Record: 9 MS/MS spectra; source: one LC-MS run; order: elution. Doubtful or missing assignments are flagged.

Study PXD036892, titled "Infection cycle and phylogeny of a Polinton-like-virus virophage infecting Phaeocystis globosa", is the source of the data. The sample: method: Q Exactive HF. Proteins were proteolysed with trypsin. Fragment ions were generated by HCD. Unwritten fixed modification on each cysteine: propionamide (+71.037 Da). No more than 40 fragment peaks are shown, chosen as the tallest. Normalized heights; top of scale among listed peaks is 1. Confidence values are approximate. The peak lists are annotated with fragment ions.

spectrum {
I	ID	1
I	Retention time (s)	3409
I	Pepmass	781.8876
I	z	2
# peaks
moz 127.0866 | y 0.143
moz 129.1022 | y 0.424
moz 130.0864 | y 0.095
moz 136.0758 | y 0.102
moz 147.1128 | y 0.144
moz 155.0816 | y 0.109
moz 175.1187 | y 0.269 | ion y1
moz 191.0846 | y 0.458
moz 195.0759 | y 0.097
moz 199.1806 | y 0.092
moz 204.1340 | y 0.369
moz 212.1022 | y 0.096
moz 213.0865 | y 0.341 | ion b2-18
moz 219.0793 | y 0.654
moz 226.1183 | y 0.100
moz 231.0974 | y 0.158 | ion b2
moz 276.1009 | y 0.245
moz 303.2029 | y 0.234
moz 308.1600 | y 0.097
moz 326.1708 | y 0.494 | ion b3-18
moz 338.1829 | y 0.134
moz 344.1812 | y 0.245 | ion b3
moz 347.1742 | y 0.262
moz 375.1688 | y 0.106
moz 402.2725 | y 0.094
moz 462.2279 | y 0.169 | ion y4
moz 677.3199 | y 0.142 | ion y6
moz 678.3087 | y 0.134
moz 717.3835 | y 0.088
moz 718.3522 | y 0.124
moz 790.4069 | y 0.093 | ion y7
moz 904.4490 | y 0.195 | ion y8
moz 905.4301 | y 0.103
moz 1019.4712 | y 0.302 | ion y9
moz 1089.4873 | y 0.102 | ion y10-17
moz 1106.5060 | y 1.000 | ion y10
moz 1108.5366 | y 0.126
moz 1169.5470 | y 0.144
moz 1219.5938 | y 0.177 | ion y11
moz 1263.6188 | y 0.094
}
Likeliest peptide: ETLISN(deam)NLTNASER - uncertain / ETLISNN(deam)LTNASER - uncertain
The peaks do not settle the modification site.
Source protein: ATP synthase subunit b', chloroplastic (atpG, A0A891ZNJ3); Measured neutral mass: 1561.761 Da

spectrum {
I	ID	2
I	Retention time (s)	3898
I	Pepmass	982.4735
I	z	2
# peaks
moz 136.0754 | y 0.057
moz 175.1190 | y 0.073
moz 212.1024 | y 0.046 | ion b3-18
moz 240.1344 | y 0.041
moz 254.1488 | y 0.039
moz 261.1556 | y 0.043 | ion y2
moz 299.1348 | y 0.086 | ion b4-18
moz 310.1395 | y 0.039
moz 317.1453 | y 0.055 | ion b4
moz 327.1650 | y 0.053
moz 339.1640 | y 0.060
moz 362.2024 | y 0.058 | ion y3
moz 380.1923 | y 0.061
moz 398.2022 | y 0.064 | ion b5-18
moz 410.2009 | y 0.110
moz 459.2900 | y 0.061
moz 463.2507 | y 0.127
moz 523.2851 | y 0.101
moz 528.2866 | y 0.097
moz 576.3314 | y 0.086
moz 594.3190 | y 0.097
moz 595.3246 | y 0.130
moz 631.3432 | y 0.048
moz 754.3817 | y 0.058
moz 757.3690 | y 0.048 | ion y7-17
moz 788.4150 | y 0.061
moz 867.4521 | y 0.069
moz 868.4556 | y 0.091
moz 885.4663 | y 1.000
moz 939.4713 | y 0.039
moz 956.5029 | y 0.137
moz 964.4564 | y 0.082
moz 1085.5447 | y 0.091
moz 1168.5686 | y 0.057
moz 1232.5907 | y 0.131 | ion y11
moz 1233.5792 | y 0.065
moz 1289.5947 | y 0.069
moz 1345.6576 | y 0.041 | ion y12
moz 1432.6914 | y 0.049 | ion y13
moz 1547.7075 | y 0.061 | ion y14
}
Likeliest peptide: ASASVDSLMETPPDISTNK as its M+1 isotope - probable
Source protein: Uncharacterized protein (PANT1444_LOCUS1474, A0A7S0DYE2); Measured neutral mass: 1962.932 Da (M+1 peak)

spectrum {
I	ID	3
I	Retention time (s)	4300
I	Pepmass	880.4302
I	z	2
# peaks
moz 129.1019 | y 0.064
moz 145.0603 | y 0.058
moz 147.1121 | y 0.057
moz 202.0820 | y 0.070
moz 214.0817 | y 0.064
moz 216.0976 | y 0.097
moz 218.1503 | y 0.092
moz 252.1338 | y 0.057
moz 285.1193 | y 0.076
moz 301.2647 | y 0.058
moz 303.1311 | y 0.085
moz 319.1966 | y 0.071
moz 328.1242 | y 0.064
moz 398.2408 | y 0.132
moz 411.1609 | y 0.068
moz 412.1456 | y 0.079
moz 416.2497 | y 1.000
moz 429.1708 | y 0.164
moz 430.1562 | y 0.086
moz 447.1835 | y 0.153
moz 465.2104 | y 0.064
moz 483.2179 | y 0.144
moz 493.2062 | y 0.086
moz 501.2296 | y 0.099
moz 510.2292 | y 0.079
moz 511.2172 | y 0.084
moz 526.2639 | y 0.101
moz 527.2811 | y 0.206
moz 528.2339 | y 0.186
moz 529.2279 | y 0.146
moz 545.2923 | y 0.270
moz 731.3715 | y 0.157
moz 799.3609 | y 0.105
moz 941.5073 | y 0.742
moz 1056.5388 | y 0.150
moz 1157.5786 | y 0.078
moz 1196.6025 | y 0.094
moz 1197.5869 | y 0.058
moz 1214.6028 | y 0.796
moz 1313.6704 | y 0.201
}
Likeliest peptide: no confident match
Measured neutral mass: 1758.846 Da

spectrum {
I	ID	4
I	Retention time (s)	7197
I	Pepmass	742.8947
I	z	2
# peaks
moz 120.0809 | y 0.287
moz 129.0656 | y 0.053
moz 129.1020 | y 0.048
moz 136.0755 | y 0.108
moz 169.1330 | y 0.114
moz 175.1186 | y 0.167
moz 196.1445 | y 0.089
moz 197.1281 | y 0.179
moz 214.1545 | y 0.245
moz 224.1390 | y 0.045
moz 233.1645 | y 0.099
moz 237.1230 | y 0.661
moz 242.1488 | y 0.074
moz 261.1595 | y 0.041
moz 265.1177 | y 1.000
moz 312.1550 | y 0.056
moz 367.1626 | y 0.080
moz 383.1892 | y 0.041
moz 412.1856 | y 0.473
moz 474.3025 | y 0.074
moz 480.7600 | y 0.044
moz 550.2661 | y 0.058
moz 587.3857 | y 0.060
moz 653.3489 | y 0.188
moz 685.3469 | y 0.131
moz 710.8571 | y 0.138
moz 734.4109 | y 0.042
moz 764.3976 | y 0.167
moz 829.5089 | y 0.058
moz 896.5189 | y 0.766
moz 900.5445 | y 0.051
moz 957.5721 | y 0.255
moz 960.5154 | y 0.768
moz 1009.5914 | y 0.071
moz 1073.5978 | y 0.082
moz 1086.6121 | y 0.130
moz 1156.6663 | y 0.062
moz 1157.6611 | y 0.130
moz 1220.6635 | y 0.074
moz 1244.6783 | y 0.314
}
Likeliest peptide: unassigned
Measured neutral mass: 1483.775 Da

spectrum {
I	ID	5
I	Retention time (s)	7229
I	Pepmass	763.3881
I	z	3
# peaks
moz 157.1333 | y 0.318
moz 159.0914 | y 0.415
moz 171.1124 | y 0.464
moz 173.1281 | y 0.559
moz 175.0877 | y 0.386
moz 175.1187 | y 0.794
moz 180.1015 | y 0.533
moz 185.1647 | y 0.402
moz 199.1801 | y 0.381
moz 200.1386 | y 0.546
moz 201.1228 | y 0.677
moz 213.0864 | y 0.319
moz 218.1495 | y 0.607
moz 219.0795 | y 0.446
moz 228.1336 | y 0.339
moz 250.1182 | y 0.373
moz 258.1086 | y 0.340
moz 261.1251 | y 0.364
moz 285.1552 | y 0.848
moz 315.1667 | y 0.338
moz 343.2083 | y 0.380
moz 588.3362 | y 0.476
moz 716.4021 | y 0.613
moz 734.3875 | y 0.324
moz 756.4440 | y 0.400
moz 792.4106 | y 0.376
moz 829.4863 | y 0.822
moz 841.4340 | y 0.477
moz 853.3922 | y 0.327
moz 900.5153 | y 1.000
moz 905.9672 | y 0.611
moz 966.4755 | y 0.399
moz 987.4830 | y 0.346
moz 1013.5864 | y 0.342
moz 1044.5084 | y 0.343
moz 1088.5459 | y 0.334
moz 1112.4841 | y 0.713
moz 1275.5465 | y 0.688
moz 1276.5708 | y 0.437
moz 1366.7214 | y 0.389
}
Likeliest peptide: no peptide assigned
Measured neutral mass: 2287.142 Da

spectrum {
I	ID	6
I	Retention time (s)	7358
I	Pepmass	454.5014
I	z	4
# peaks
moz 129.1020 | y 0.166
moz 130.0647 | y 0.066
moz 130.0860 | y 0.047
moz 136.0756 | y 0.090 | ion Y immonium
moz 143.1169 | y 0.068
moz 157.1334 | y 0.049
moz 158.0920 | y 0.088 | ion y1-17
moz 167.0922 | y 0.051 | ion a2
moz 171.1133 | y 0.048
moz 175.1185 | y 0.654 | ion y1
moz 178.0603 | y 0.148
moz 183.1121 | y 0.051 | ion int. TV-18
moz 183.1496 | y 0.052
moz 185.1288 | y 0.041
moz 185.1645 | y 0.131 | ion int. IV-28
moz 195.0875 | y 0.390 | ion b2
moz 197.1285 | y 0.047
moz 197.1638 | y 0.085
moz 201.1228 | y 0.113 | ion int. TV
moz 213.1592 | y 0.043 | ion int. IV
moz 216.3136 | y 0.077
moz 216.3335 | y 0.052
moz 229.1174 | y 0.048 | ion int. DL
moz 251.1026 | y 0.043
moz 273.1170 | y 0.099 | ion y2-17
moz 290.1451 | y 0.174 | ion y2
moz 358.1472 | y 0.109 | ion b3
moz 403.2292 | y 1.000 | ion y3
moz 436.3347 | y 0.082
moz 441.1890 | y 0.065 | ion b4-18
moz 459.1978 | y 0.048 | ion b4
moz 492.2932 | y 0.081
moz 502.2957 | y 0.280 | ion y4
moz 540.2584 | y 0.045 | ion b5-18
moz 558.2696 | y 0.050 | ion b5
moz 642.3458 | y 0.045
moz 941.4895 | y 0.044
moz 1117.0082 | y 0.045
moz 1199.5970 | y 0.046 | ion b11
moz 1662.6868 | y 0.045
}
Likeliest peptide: GHYTVGKEIVDLVLDR as its M+1 isotope - secure
Source protein: Tubulin alpha chain (PANT1444_LOCUS2143, A0A7S0E048); Measured neutral mass: 1813.976 Da (M+1 peak)

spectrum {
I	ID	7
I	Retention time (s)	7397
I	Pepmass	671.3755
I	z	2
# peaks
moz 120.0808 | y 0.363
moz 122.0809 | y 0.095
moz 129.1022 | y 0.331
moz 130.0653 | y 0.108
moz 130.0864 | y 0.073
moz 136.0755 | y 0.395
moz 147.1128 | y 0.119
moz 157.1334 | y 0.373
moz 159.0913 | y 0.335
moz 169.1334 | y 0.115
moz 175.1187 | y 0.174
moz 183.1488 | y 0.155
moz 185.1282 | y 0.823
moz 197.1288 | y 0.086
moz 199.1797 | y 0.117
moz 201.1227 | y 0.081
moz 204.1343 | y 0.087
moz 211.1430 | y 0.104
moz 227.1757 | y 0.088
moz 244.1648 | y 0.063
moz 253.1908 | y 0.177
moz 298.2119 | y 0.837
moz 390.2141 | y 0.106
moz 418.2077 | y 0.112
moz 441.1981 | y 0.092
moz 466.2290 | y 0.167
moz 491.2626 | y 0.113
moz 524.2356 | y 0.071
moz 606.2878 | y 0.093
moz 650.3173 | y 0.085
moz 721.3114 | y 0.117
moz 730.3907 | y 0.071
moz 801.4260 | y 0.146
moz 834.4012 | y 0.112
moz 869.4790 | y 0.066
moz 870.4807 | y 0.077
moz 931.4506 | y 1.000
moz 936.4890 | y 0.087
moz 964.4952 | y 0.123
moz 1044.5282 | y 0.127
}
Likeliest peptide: not identified
Measured neutral mass: 1340.736 Da

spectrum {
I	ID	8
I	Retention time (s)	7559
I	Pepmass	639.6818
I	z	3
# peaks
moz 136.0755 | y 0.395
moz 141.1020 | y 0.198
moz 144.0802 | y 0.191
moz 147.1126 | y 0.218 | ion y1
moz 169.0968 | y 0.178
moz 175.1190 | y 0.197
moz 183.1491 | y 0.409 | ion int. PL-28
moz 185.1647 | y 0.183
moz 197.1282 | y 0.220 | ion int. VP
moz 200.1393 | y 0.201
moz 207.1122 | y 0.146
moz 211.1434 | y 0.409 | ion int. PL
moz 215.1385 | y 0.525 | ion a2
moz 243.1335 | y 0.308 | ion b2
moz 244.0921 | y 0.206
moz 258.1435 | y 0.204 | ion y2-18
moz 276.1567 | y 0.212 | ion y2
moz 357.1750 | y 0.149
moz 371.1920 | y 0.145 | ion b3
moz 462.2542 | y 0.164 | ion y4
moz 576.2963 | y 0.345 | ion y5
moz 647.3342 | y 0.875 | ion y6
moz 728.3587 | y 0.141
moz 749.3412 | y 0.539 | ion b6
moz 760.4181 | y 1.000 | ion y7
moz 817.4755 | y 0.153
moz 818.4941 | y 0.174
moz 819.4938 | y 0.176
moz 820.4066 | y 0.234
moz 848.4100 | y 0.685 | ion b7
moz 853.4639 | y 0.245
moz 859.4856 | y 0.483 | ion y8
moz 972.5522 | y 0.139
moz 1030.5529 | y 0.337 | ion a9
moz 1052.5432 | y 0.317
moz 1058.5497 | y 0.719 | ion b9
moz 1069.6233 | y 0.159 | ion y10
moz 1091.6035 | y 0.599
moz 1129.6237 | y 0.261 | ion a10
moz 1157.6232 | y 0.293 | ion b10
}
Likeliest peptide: IEQLNEVPLVLANSVEK, carrying a sodium ion in place of a proton (+21.982 Da) at an undetermined site - probable
Source protein: Large ribosomal subunit protein uL4 C-terminal domain-containing protein (PANT1444_LOCUS7470, A0A7S0EDW9); Measured neutral mass: 1916.024 Da

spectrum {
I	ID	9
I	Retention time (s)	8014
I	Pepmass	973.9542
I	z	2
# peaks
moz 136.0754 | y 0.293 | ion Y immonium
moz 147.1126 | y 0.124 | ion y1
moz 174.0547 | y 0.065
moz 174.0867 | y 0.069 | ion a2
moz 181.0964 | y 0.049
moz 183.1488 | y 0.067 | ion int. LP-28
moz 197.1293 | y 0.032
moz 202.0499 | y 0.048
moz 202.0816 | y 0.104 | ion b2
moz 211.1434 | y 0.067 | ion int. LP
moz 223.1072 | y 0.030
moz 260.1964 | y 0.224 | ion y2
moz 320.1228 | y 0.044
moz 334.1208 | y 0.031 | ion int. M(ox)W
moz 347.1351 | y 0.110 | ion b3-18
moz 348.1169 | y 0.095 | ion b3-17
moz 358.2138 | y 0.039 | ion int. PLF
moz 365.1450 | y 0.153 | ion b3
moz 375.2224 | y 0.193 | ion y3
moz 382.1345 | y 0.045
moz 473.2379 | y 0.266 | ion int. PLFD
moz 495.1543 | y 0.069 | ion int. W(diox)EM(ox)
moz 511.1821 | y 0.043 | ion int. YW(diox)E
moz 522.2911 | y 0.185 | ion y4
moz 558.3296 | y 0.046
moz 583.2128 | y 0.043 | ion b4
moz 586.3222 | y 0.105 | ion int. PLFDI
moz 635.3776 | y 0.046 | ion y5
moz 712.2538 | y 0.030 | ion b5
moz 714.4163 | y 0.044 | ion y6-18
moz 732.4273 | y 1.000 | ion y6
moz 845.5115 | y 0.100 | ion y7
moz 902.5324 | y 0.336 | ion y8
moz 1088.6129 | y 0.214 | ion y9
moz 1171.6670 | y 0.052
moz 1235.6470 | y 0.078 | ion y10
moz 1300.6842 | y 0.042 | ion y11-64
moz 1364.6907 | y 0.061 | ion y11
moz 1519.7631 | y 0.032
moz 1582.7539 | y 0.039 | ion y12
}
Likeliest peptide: NSYW(diox)EM(ox)WGLPLFDIK - uncertain / NSYW(diox)EM(ox)WGLPLFDLK - uncertain
Leucine and isoleucine cannot be told apart here.
Measured neutral mass: 1945.894 Da